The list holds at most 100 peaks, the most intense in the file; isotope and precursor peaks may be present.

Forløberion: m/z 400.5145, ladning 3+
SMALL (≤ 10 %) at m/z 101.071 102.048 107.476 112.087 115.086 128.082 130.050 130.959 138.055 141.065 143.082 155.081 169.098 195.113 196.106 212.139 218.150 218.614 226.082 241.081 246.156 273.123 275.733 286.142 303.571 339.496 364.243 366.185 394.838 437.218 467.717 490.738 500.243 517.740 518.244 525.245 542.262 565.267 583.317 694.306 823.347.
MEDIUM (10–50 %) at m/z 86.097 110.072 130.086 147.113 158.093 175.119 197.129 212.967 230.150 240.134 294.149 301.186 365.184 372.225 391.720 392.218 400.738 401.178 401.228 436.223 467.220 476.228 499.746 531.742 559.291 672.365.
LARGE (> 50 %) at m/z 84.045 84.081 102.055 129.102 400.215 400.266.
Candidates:
1. M[Oxidation]TKEEEAAM[Oxidation]K (very strong)
Modifications: oxidation on M1 and oxidation on M9
Molecular formula: C47H82N12O20S2
Calculated monoisotopic mass: 1198.5210 Da
Precursor mass error: +0.6 ppm
Explained intensity: 44%
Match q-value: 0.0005
Measured neutral mass: 1198.522 Da
Interpreted peaks:
imm. E-H2O 84.045
imm. K-NH3 84.081
imm. E 102.055
y1-H2O 129.102
y1-NH3 130.086
y1 147.113
y4^2+ 218.614
y2-CH4SO 230.150
y2 294.149
y3-CH4SO 301.186
y3 365.184
y3 13C 366.185
y4-CH4SO 372.225
parent-NH3^3+ 394.838
y4 436.223
y8-H2O^2+ 467.220
y8-H2O^2+ 13C 467.717
y8^2+ 476.228
y9-H2O^2+ 517.740
y9-NH3^2+ 518.244
y5 565.267
y6 694.306
y7 823.347

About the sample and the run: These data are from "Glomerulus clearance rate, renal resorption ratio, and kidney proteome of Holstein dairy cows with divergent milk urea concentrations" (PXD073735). The sample derives from Bos taurus. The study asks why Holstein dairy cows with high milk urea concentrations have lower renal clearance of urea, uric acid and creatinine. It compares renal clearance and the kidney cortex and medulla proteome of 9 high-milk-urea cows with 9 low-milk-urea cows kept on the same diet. Recorded for this sample: strain: German Holstein; material: kidney cortex and medulla; medium: total mixed ration, 15% crude protein. Protein digestion was performed with trypsin. The spectra were recorded on Q Exactive HF.